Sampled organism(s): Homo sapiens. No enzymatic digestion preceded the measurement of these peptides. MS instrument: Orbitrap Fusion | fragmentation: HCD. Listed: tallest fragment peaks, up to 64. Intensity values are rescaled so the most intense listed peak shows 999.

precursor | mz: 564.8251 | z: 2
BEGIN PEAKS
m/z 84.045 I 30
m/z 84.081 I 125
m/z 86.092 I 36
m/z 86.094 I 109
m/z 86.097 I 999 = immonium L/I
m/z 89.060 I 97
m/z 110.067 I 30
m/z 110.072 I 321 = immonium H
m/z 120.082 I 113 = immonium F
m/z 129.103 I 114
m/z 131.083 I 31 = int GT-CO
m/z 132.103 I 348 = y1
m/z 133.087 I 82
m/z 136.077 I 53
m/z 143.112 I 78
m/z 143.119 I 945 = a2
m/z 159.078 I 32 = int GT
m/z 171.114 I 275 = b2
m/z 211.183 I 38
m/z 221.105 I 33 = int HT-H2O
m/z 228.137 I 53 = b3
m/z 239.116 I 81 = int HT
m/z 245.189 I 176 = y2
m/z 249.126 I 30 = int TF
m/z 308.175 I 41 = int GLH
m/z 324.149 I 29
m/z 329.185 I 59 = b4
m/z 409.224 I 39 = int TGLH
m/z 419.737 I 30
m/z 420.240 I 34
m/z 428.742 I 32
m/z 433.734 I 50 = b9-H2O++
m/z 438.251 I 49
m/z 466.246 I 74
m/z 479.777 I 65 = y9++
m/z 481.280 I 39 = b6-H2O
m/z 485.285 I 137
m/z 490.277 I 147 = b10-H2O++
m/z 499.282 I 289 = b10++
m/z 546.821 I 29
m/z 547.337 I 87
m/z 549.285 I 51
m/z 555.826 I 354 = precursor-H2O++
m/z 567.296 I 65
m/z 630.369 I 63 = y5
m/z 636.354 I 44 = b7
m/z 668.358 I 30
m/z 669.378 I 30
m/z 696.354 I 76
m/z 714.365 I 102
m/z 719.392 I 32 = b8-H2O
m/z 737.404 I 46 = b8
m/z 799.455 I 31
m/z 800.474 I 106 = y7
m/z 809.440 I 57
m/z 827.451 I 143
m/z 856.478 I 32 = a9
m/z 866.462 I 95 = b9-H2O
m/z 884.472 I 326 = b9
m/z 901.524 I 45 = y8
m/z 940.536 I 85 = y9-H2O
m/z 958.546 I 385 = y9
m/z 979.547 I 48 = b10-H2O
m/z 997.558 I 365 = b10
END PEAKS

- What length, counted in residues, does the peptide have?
  A total of 11 residues.

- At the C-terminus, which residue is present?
  L/I (leucine or isoleucine).

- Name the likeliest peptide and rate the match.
  GLGTGLHTFLL (very strong, 99%)

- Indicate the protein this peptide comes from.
  Vacuole membrane protein 1 (VMP1, Q96GC9), residues 126 to 136.